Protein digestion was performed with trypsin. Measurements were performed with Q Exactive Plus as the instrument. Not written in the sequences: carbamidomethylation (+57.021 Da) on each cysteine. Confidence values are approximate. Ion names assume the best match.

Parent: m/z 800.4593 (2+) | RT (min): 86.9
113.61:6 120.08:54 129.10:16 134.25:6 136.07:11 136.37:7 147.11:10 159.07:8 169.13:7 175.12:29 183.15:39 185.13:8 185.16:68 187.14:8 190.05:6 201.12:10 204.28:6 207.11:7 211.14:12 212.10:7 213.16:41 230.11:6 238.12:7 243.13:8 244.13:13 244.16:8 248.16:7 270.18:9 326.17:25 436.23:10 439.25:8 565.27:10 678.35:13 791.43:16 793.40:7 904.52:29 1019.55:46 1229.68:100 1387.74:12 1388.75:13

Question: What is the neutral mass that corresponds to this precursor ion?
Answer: 1598.904 Da, i.e. (m/z − 1.00728) × 2.

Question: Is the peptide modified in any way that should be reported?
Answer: Modifications to report: none.

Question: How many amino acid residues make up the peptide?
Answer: 14 amino acid residues.

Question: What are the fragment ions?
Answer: y1 175.12 | y3 436.23 | y4 565.27 | y5 678.35 | y6 791.43 | y7 904.52 | y8 1019.55 | y10 1229.68 | y12 1387.74 | b2 213.16 | b3 270.18 | a2 185.16 | internal-GT 159.07 | internal-PI-28 183.15 | internal-PI 211.14 | internal-IE 243.13 | internal-PID 326.17 | internal-PIDL 439.25 | immonium F 120.08 | y12 iso1 1388.75

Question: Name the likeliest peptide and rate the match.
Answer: LVGTPIDLLIENFR 0.99

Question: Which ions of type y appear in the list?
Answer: y1, y3, y4, y5, y6, y7, y8, y10 and y12.

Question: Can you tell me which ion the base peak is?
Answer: Assignment for m/z 1229.68: y10, i.e. the last 10 residues (PIDLLIENFR), charge 1+.

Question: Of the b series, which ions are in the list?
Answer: b2 and b3.